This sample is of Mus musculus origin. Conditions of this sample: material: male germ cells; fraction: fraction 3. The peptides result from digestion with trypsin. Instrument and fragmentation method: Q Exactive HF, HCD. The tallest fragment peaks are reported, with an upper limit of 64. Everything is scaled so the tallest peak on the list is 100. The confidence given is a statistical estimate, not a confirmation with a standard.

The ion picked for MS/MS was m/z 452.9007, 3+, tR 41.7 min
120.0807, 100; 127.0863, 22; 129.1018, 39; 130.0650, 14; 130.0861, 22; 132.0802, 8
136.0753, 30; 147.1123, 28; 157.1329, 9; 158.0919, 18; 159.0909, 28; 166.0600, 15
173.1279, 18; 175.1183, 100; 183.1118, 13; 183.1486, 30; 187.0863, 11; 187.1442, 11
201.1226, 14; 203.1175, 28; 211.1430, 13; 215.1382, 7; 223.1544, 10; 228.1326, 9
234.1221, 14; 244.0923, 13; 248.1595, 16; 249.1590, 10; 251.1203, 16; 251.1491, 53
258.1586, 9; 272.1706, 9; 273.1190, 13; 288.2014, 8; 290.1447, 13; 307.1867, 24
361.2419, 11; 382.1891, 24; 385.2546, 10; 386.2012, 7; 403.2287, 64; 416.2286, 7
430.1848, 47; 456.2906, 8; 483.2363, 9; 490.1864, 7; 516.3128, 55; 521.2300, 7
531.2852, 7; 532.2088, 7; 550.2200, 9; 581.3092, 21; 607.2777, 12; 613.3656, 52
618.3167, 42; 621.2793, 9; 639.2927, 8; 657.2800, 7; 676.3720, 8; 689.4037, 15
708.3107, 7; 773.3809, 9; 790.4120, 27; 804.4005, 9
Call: LHMTSSSPLLDR - near certain, 99%
PTMs: none | Calculated monoisotopic mass: 1355.6867 Da | Share of listed intensity explained: 35% | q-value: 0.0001 | Order not fixed by the main ion series: L1-H2
Marked peaks: 158.0919 y1-NH3 | 175.1183 y1 | 223.1544 a2 | 251.1491 b2 | 273.1190 y2-NH3 | 290.1447 y2 | 307.1867 y5^2 | 382.1891 b3 | 386.2012 y3-NH3 | 403.2287 y3 | 483.2363 b4 | 516.3128 y4 | 613.3656 y5 | 639.2927 b6-H2O